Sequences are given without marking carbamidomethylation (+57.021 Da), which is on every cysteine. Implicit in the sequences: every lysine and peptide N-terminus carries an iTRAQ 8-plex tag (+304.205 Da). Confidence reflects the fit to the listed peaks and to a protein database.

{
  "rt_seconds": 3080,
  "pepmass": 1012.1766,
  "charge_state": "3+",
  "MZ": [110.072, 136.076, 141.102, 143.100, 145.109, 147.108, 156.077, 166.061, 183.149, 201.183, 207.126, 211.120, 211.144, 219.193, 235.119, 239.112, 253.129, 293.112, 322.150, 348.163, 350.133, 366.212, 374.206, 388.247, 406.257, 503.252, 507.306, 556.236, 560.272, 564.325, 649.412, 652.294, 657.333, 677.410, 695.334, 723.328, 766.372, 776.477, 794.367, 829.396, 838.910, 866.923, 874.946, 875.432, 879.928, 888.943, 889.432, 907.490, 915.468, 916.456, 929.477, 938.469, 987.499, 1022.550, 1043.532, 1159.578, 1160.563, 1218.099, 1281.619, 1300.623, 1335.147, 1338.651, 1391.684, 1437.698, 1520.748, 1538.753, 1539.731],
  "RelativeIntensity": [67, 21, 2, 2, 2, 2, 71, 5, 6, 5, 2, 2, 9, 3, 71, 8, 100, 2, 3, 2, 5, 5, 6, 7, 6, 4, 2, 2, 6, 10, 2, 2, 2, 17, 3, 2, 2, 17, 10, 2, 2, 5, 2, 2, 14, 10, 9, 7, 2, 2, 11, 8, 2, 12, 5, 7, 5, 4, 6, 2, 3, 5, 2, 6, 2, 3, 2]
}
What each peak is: y1+ 156.077; y2+ 253.129; y3+ 366.212; y6+ 657.333; y10+ 1159.578; b1+ 406.257; b2+ 507.306; b3+ 564.325; b4+ 677.410; b5+ 776.477; b7+ 1022.550; b10+ 1281.619; b11+ 1338.651; b12+ 1437.698; b13+ 1538.753; b15++ 888.943; b16++ 938.469; b18++ 1043.532; b21++ 1218.099; b23++ 1335.147; b24++ 1391.684; y2-H2O+ 235.119; b13-H2O+ 1520.748; b14-H2O++ 829.396; b15-H2O++ 879.928; b16-H2O++ 929.477; a4+ 649.412; PI-CO internal 183.149; PI internal 211.144; TH internal 239.112; YE internal 293.112; YEG internal 350.133; PIY internal 374.206; PIYEG internal 560.272; PIYEGY internal 723.328; H immonium 110.072; Y immonium 136.076
Possible peptides:
1. TTGIVMDSGDGVTHTVPIYEGYALPH | 99%
Modifications: only the fixed ones
Chemical formula: C128[13C]7H208N33[15N]O43S
Calculated monoisotopic mass: 3033.5060 Da
Precursor error: +0.6 ppm
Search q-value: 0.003
Neutral mass: 3033.508 Da
Cleavage: one end was not made by the enzyme
Stretches of unproven order: M6-D7, S8-D10, H14-T15, P17-I18, Y19-E20, Y22-A23

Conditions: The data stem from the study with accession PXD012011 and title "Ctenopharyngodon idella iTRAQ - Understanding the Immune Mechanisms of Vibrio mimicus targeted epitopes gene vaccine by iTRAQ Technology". The analysed material came from Ctenopharyngodon idella. Digestion of the proteins employed trypsin. Which instrument? Q Exactive.